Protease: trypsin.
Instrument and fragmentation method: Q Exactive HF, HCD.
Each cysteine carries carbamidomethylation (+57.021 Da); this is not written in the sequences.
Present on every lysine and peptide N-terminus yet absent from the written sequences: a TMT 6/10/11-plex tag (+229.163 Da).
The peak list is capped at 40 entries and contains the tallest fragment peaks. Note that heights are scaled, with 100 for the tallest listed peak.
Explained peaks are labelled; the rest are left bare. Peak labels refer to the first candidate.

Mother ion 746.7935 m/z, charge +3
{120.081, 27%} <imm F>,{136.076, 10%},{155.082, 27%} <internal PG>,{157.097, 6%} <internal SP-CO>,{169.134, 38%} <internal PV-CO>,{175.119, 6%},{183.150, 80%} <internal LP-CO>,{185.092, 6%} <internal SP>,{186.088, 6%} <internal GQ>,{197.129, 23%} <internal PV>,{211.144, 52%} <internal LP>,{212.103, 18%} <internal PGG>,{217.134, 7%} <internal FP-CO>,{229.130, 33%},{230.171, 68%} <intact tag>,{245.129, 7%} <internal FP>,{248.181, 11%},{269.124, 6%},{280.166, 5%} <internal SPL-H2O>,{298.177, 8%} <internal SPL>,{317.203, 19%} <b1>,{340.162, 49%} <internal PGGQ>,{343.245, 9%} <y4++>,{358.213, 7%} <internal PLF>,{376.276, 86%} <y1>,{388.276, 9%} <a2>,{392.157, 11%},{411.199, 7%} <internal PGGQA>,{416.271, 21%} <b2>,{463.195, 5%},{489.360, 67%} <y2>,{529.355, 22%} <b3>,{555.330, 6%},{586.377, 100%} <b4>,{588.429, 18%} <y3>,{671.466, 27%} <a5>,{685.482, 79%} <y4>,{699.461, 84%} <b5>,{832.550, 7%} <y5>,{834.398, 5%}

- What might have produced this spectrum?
  SVLGLPGGQASPLFPVIK (99%)

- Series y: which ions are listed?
  y1, y2, y3, y4 and y5.